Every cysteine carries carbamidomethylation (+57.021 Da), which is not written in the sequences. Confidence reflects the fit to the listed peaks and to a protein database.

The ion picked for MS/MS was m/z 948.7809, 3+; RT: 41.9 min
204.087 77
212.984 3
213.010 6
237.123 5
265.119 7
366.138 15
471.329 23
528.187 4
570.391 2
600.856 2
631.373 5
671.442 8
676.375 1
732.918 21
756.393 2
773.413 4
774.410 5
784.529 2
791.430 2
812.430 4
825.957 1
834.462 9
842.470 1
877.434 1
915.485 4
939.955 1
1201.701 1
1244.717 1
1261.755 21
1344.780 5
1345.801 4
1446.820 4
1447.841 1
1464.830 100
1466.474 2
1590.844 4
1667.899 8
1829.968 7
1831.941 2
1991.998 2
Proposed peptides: {"TYVN[+1581.5551]ITVPVKK at M+1": 0.90}
Formula: C119H199N17O61
Protein match: Integrin alpha third immunoglobulin-like domain-containing protein (DPMN_191444, A0A9D3Y2B4)
Residues: 194-204
Measured neutral mass: 2843.321 Da (M+1 peak)
Order not shown by the fragments: T1-Y2, V3-N4, T6-V7, P8-K11
Ions assigned:
* 471.329 = y4
* 671.442 = y6 +TV
* 784.529 = y7 +I
* 265.119 = b2 +TY
* 791.430 = b7
* 773.413 = b7-H2O
* 774.410 = b7-NH3
* 237.123 = a2
* 204.087 = HexNAc oxonium
* 366.138 = HexHexNAc oxonium
* 528.187 = Hex2HexNAc oxonium
* 631.373 = Y0^2+
* 732.918 = Y1^2+
* 834.462 = Y2^2+
* 915.485 = Y3^2+
* 1261.755 = Y0
* 1464.830 = Y1
* 1667.899 = Y2
* 1829.968 = Y3

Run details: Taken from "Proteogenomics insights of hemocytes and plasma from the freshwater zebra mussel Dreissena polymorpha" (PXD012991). The specimen is from Dreissena polymorpha. Protease used: trypsin. Analysis was carried out on Q Exactive.